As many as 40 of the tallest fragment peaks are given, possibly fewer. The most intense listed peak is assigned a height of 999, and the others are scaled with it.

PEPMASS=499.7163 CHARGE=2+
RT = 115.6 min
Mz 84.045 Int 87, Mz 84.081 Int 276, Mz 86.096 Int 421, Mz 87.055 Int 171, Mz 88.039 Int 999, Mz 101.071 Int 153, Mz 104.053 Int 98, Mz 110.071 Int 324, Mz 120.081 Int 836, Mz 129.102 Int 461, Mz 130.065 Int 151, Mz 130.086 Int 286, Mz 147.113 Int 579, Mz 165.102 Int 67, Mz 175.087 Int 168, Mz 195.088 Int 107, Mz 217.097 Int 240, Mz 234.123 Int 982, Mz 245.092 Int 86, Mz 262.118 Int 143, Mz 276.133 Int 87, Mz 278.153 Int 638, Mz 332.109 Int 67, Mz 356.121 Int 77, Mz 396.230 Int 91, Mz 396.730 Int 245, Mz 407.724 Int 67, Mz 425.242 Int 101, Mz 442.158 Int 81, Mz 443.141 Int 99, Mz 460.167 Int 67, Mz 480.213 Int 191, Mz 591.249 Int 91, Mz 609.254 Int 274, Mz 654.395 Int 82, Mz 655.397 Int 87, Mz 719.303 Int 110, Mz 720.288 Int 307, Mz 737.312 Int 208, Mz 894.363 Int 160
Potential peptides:
1. NFQESDMK	99%
Formula: C41H63N11O16S | Error: +0.6 ppm | From protein: NADPH flavin oxidoreductase (frxA, V5SID4) | Protein positions: 120-127 | Observed mass: 997.418 Da
Peak labels:
Mz 84.045 Int 87 immonium E-H2O, Mz 84.081 Int 276 immonium K-NH3, Mz 86.096 Int 421 none, Mz 87.055 Int 171 a1, Mz 88.039 Int 999 immonium D, Mz 101.071 Int 153 immonium Q, Mz 104.053 Int 98 immonium M, Mz 110.071 Int 324 none, Mz 120.081 Int 836 immonium F, Mz 129.102 Int 461 y1-H2O, Mz 130.065 Int 151 none, Mz 130.086 Int 286 y1-NH3, Mz 147.113 Int 579 y1, Mz 165.102 Int 67 none, Mz 175.087 Int 168 none, Mz 195.088 Int 107 none, Mz 217.097 Int 240 none, Mz 234.123 Int 982 a2, Mz 245.092 Int 86 b2-NH3, Mz 262.118 Int 143 b2, Mz 276.133 Int 87 int FQ, Mz 278.153 Int 638 y2, Mz 332.109 Int 67 int ESD, Mz 356.121 Int 77 none, Mz 396.230 Int 91 none, Mz 396.730 Int 245 none, Mz 407.724 Int 67 none, Mz 425.242 Int 101 none, Mz 442.158 Int 81 none, Mz 443.141 Int 99 none, Mz 460.167 Int 67 int QESD, Mz 480.213 Int 191 y4, Mz 591.249 Int 91 y5-H2O, Mz 609.254 Int 274 y5, Mz 654.395 Int 82 none, Mz 655.397 Int 87 none, Mz 719.303 Int 110 y6-H2O, Mz 720.288 Int 307 y6-NH3, Mz 737.312 Int 208 y6, Mz 894.363 Int 160 none

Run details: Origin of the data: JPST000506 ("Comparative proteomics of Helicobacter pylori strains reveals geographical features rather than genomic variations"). Experimental condition: organism: Helicobacter pylori. Proteins were digested with trypsin.